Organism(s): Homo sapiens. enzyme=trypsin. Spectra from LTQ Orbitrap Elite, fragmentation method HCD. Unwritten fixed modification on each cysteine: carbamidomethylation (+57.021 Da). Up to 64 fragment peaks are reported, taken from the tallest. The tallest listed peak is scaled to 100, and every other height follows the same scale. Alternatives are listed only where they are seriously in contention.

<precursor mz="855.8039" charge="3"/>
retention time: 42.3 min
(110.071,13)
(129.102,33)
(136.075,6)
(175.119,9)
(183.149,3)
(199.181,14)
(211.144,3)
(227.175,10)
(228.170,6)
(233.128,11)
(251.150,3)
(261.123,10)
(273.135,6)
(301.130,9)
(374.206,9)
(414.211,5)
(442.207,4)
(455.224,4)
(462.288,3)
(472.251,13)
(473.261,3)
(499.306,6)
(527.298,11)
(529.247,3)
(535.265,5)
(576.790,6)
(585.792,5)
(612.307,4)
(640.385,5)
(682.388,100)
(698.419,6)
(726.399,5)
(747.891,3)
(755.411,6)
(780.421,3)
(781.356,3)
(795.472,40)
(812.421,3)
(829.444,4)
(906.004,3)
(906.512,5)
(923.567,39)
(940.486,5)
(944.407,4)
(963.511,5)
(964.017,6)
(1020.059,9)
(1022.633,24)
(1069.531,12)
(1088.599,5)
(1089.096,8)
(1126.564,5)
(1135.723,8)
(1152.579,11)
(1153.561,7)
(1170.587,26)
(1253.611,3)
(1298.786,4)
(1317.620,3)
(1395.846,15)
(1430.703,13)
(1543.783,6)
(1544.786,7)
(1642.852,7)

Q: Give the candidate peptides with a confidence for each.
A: IIYHLDGQETPYLVKLPLPAER
Confidence: very high, 99%

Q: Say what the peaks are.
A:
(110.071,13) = immonium H
(129.102,33) = unknown
(136.075,6) = immonium Y
(175.119,9) = y1+
(183.149,3) = LP-CO internal
(199.181,14) = a2+
(211.144,3) = LP internal
(227.175,10) = b2+
(228.170,6) = VK internal
(233.128,11) = PY-CO internal
(251.150,3) = HL internal
(261.123,10) = PY internal
(273.135,6) = YH-CO internal
(301.130,9) = YH internal
(374.206,9) = PYL internal
(414.211,5) = IYH internal
(442.207,4) = unknown
(455.224,4) = y4-NH3+
(462.288,3) = y8++
(472.251,13) = y4+
(473.261,3) = unknown
(499.306,6) = a4+
(527.298,11) = b4+
(529.247,3) = unknown
(535.265,5) = b9++
(576.790,6) = b10-H2O++
(585.792,5) = b10++
(612.307,4) = unknown
(640.385,5) = b5+
(682.388,100) = y6+
(698.419,6) = y12++
(726.399,5) = unknown
(747.891,3) = unknown
(755.411,6) = b6+
(780.421,3) = y20+++
(781.356,3) = unknown
(795.472,40) = y7+
(812.421,3) = b7+
(829.444,4) = unknown
(906.004,3) = y16++
(906.512,5) = y16++ 13C
(923.567,39) = y8+
(940.486,5) = b8+
(944.407,4) = unknown
(963.511,5) = y17++
(964.017,6) = y17++ 13C
(1020.059,9) = y18++
(1022.633,24) = y9+
(1069.531,12) = b9+
(1088.599,5) = y19++
(1089.096,8) = y19++ 13C
(1126.564,5) = unknown
(1135.723,8) = y10+
(1152.579,11) = b10-H2O+
(1153.561,7) = b10-NH3+
(1170.587,26) = b10+
(1253.611,3) = unknown
(1298.786,4) = y11+
(1317.620,3) = unknown
(1395.846,15) = y12+
(1430.703,13) = b12+
(1543.783,6) = b13+
(1544.786,7) = b13+ 13C
(1642.852,7) = b14+